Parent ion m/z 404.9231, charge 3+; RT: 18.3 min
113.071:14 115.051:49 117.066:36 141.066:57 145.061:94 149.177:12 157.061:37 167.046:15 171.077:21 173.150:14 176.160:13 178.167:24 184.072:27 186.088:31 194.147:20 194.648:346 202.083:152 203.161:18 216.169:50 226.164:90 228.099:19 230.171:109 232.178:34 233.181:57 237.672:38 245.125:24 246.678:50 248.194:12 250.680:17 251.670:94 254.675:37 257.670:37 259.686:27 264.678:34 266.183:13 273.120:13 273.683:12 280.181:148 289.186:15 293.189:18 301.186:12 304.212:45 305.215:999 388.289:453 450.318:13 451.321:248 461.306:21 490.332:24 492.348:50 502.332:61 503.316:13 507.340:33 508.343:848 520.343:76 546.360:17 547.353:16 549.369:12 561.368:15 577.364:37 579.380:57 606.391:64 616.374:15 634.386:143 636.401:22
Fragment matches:
* 451.321 = y1
* 226.164 = y1^2
* 508.343 = y2
* 254.675 = y2^2
* 579.380 = y3
* 636.401 = y4
* 520.343 = b2
* 577.364 = b3
* 289.186 = b3^2
* 634.386 = b4
* 490.332 = y2-18
* 561.368 = y3-18
* 502.332 = b2-18
* 503.316 = b2-17
* 251.670 = b2-18^2
* 280.181 = b3-18^2
* 616.374 = b4-18
* 492.348 = a2
* 549.369 = a3
* 606.391 = a4
* 184.072 = internal SGG-18
* 186.088 = internal GGA
* 202.083 = internal SGG
* 273.120 = internal SGGA
* 305.215 = intact tag
Shortlist:
#1 K[TMTpro]SGGAGK[TMTpro] (0.45)
#2 [TMTpro]-KSGGAGK[TMTpro] (0.15)
Same sequence; the site is what is uncertain.

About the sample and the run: Sample origin: Mus musculus. Recorded for this sample: strain: Ts65Dn x B6C3F1 offspring; material: cerebral cortex synaptic fraction; extract: Triton-insoluble synaptic fraction. Proteins were proteolysed with trypsin. MS instrument: Orbitrap Fusion.